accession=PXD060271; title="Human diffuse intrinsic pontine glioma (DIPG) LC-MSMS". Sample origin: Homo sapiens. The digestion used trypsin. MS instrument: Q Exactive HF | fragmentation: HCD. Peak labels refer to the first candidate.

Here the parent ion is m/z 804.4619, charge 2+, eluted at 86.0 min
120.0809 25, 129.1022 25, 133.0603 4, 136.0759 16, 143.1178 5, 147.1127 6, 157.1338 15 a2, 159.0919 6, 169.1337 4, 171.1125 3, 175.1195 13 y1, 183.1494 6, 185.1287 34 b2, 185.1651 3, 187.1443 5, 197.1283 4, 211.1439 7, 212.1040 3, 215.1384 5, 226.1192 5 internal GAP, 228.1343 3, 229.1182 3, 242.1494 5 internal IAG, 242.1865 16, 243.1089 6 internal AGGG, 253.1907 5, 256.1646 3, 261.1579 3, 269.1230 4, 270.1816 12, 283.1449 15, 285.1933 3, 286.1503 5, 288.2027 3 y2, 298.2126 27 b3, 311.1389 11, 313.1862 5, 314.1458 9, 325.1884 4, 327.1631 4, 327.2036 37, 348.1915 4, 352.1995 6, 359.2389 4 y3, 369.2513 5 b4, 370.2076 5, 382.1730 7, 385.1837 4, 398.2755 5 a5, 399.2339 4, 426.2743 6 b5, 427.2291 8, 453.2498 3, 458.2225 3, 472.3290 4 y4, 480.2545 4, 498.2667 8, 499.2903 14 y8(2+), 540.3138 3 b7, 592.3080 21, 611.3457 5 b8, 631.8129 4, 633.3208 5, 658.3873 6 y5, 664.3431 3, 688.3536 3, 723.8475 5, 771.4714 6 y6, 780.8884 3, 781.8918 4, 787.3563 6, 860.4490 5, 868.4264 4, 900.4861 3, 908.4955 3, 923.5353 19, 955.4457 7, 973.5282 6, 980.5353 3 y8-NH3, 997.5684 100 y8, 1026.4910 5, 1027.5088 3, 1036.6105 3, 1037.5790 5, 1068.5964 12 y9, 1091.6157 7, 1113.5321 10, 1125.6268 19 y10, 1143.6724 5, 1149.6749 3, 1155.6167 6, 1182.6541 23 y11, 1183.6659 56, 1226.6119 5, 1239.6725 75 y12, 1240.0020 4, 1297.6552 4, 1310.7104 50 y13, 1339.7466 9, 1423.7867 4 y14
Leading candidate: ALIAGGGAPEIE(+57.02)LALR, probability 90%
Mods: carbamidomethylation on E12
Chemical formula: C71H122N20O22
Theoretical neutral mass: 1606.9043 Da
Matched intensity: 45%
Bonds covered: 13 of 15
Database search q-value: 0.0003
Taxon: Homo sapiens